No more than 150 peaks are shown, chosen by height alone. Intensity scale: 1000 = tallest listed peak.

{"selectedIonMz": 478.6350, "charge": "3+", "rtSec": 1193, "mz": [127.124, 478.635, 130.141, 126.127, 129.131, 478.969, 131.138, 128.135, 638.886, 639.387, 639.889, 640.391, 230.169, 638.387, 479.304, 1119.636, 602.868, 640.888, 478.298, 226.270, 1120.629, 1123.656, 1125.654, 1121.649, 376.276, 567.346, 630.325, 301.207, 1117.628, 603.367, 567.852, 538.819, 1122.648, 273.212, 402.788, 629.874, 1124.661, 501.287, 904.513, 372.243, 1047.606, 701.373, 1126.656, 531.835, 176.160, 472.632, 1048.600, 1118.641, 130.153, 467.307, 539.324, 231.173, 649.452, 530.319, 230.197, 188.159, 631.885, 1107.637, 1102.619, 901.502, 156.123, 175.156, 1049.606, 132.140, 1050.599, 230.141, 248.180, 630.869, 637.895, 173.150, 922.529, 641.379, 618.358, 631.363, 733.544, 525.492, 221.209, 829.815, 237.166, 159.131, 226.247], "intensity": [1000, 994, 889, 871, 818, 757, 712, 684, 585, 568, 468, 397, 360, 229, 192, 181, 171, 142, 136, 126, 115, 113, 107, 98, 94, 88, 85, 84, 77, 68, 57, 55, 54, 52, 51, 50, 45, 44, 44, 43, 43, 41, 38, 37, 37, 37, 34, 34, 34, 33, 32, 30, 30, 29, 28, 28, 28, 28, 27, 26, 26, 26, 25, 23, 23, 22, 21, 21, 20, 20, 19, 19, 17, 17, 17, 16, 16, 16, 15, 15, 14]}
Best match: (+229.16)-AAEEAK(+229.16)K(+229.16), 99%
Theoretical neutral mass: 1432.8858 Da
Error: -1.8 ppm
Matched intensity: 63%
Backbone bonds with an ion: 6 of 6
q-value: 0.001
Peak identities:
- 376.276: y1
- 733.544: y2
- 402.788: y3^2
- 467.307: y4^2
- 531.835: y5^2
- 567.346: y6^2
- 301.207: b1
- 372.243: b2
- 501.287: b3
- 630.325: b4
- 701.373: b5
- 273.212: a1
- 472.632: p-H2O^3
- 478.635: p^3
- 230.169: tag ion
- 126.127: tag reporter
- 127.124: tag reporter
- 128.135: tag reporter
- 129.131: tag reporter
- 130.141: tag reporter
- 131.138: tag reporter
- 132.140: tag reporter iso1
- 231.173: tag ion iso1
- 478.969: p^3 iso1
- 479.304: p^3 iso2
- 567.852: y6^2 iso1

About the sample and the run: In terms of species, the sample is from Homo sapiens. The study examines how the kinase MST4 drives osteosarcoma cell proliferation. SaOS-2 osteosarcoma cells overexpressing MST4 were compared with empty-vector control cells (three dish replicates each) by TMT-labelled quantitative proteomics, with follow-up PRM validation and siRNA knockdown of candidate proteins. Conditions of this sample: strain: SaOS-2; material: osteosarcoma cells; tmt mix: MST4 overexpression and empty vector control, three replicates each. The digest was prepared with trypsin. MS instrument: Orbitrap Fusion | fragmentation: HCD.